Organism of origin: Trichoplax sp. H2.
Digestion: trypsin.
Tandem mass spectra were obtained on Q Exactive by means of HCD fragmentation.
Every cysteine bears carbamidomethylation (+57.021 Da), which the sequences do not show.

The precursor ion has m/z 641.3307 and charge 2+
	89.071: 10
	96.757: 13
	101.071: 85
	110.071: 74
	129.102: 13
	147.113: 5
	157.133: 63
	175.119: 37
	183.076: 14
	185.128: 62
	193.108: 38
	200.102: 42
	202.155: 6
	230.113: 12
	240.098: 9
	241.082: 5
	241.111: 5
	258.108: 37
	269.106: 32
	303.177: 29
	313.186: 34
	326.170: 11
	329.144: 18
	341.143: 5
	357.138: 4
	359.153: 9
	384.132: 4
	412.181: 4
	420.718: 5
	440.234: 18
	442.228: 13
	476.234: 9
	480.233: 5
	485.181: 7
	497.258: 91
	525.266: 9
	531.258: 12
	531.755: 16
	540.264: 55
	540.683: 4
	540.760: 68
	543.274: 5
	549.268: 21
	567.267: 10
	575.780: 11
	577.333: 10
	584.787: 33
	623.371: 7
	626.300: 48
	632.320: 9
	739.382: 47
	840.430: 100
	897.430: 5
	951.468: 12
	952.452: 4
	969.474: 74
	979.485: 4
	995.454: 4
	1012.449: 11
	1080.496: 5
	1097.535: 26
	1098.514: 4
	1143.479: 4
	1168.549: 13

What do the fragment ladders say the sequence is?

Precursor record: m/z 641.3307 | charge 2+ | neutral mass 1280.647 Da.

y ladder as read from the C-terminus, with water plus a proton (19.018) as the base:
y1 175.119: +156.101 = R
y2 303.177: +128.058 = Q
y3 440.234: +137.057 = H
y4 497.258: +57.024 = G
y5 626.300: +129.042 = E
y6 739.382: +113.082 = L/I
y7 840.430: +101.048 = T
y8 969.474: +129.044 = E
y9 1097.535: +128.061 = Q
Step from the last y ion to MH+: 184.12 = a gap consistent with A + L/I

b ladder as read from the N-terminus, with a proton (1.007) as the base:
b2 185.128: +184.121 = a gap consistent with A + L/I
b3 313.186: +128.058 = Q
b4 442.228: +129.042 = E
b5 543.274: +101.046 = T
b ion 979.485: +436.211 = residues not identified by this step
Delta mass, final b ion to full peptide (MH+ minus water): 284.16 = a gap consistent with Q + R

That gives <184.121>QETLEGHQR; these steps do not settle the rest. Each L may be isoleucine.

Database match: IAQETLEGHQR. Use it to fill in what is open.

184.121 Da is IA, whose residues add up to 184.121.
The peptide's calculated mass is 1280.647 Da.

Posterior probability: 99%
Labelled peaks: 101.071: Imm-Q, 110.071: Imm-H, 157.133: a_2, 175.119: y_1, 185.128: b_2, 200.102: int. AQ, 230.113: int. QE-28, 240.098: int. QE-18, 258.108: int. QE, 303.177: y_2, 313.186: b_3, 329.144: int. AQE, 341.143: int. QET-18, 359.153: int. QET, 420.718: y_7^2, 440.234: y_3, 442.228: b_4, 476.234: y_8-18^2, 480.233: y_4-17, 497.258: y_4, 525.266: b_5-18, 540.264: y_9-18^2, 540.760: y_9-17^2, 543.274: b_5, 549.268: y_9^2, 575.780: y_10-18^2, 584.787: y_10^2, 626.300: y_5, 632.320: precursor-18^2, 739.382: y_6, 840.430: y_7, 951.468: y_8-18, 952.452: y_8-17, 969.474: y_8, 979.485: b_9, 1080.496: y_9-17, 1097.535: y_9